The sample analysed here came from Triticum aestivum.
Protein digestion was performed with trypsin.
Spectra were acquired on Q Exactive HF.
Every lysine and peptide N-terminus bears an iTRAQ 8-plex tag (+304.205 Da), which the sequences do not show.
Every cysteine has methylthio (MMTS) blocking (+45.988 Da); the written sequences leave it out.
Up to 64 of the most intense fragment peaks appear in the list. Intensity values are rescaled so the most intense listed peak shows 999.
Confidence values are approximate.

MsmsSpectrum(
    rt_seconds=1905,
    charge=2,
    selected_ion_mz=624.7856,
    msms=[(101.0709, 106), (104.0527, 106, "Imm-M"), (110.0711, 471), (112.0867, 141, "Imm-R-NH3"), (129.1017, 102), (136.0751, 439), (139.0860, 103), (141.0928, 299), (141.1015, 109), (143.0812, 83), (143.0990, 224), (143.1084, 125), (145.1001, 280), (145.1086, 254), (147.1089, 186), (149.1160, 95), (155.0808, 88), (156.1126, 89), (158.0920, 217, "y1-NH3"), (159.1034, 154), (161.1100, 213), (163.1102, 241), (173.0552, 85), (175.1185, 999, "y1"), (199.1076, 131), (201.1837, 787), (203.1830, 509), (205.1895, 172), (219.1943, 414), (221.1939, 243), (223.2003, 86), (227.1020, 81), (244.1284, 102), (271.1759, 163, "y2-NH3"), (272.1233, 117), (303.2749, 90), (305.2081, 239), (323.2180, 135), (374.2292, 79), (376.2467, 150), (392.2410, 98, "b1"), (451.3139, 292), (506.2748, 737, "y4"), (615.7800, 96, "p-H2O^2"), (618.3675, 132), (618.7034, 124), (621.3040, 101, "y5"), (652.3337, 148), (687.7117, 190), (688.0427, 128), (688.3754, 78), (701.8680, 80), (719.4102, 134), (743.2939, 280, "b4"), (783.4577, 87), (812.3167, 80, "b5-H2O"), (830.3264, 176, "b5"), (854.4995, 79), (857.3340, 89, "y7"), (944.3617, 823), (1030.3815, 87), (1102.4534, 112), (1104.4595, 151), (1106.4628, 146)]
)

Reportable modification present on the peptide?
No, nothing to report.

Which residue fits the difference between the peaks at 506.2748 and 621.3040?
For a gap of 115.0292, the match is aspartate (D), with residue mass 115.0269.

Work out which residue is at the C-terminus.
That is arginine (R).

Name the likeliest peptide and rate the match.
SCSDSMLR
Probability: 99%

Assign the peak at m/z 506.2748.
The identity of the m/z 506.2748 peak is y4: the last 4 residues (SMLR), charge 1+.

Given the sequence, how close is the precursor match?
Calc. m/z 624.7880, error -3.9 ppm.

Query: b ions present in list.
b1, b4 and b5.